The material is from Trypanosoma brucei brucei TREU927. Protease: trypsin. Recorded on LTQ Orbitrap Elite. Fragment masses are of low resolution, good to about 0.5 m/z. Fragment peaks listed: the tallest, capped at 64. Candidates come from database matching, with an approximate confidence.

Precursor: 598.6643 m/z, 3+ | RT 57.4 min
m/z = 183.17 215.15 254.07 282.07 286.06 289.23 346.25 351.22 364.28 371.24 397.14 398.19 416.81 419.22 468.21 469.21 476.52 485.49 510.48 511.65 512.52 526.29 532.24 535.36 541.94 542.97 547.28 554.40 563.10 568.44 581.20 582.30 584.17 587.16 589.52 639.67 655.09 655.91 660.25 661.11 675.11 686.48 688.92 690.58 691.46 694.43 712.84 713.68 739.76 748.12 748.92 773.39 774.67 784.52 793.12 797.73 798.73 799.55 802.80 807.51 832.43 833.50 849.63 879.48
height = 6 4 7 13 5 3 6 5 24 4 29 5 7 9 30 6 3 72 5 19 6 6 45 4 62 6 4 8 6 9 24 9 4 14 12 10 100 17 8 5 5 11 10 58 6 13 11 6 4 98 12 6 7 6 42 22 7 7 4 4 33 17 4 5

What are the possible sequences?
EAVDALLLHPNDIVFK - almost certain, 99%

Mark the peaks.
183.17 → b2-18
282.07 → b3-18
397.14 → b4-18
398.19 → b4-18 13C
468.21 → b5-18
469.21 → b5-18 13C
485.49 → y8(2+)
532.24 → y14(3+)
541.94 → y9(2+)
581.20 → b6-18
582.30 → b6-18 13C
587.16 → b11(2+)
589.52 → y10-18(2+)
655.09 → y11(2+)
690.58 → y12(2+)
694.43 → b7-18
748.12 → y13(2+)
797.73 → y14(2+)
832.43 → y7
833.50 → y7 13C

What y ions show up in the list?
y7, y8, y9, y11, y12, y13 and y14.